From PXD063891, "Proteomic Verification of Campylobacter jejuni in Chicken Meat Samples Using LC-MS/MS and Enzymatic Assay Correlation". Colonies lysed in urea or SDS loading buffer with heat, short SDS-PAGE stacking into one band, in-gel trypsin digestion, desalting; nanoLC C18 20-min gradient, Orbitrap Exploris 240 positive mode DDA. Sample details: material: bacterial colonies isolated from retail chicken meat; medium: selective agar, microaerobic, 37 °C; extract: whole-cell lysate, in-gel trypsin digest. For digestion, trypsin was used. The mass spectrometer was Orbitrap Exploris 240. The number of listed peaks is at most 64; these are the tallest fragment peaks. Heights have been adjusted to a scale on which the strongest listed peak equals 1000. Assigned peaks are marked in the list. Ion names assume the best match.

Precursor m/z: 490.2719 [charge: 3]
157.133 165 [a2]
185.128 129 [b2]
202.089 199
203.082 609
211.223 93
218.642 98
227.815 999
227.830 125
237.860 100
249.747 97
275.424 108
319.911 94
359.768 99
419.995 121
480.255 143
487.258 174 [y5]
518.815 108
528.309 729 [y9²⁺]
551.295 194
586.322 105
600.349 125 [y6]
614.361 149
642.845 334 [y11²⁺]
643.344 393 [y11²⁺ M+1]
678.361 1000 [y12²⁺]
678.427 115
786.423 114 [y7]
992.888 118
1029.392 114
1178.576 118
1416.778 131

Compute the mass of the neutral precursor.
Neutral mass: 1467.794 Da; formula: (m/z − 1.00728) × 3.

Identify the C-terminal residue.
Arginine, written R.

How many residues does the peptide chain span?
A total of 13 residues.

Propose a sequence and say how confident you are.
IANDIRWLASGPR
Est. probability: 99%
Alternative assignments: none

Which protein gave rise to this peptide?
Fumarate hydratase class II (fumC, O69294), residues 290 to 302.

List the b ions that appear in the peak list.
b2.